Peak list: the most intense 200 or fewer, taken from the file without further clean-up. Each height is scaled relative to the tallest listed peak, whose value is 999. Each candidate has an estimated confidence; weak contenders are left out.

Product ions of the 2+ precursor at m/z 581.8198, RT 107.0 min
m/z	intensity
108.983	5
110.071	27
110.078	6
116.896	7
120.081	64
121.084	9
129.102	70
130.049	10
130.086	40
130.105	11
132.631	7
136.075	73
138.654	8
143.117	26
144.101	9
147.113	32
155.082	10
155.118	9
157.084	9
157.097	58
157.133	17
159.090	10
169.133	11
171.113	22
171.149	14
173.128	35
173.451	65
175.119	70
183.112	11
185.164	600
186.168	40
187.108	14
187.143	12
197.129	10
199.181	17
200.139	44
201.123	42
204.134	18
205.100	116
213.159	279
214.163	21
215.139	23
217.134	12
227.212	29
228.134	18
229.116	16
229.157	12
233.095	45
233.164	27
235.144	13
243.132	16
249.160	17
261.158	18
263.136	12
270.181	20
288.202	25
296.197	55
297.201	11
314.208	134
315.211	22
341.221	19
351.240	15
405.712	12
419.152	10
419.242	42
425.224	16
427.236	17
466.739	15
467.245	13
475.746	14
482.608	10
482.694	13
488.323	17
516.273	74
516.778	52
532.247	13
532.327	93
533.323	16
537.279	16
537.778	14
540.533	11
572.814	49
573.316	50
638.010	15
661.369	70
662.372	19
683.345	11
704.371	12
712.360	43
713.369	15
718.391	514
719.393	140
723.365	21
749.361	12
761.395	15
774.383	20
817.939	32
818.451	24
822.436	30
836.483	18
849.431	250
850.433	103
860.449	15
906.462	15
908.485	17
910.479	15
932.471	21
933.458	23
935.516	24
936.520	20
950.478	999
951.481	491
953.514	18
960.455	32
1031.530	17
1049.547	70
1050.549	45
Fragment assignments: y1 (175.119), y2 (288.202), y3 (419.242), y4 (532.327), y5 (661.369), y6 (718.391), y7 (849.431), y8 (950.478), y8^2+ (475.746), y9 (1049.547), b2 (213.159), b3 (314.208), y8-H2O (932.471), y8-NH3 (933.458), y8-H2O^2+ (466.739), y9-H2O (1031.530), y9-H2O^2+ (516.273), b3-H2O (296.197), b4-H2O (427.236), a2 (185.164), precursor-H2O^2+ (572.814), int. VT-CO (173.128), int. VT-H2O (183.112), int. VT (201.123), int. TM-CO (205.100), int. EI-CO (215.139), int. TM (233.095), int. EI (243.132), a2 M+1 (186.168), b2 M+1 (214.163), b3-H2O M+1 (297.201), b3 M+1 (315.211), y8-H2O^2+ M+1 (467.245), y9-H2O^2+ M+1 (516.778), precursor-H2O^2+ M+1 (573.316), y5 M+1 (662.372), y6 M+1 (719.393), y7 M+1 (850.433), y8 M+1 (951.481), y9 M+1 (1050.549)
Ranking:
1. IVTMGEIMLR: confident
Mass error: +0.1 ppm; Share of listed intensity explained: 75%; Measured neutral mass: 1161.625 Da; Order taken from the database: none

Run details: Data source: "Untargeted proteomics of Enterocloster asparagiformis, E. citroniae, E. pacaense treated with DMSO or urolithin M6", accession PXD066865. Sample details: material: cell lysate; treatment: vehicle (DMSO); time: 4 h. Proteolysis was carried out with trypsin. The measurements were made on Orbitrap Fusion.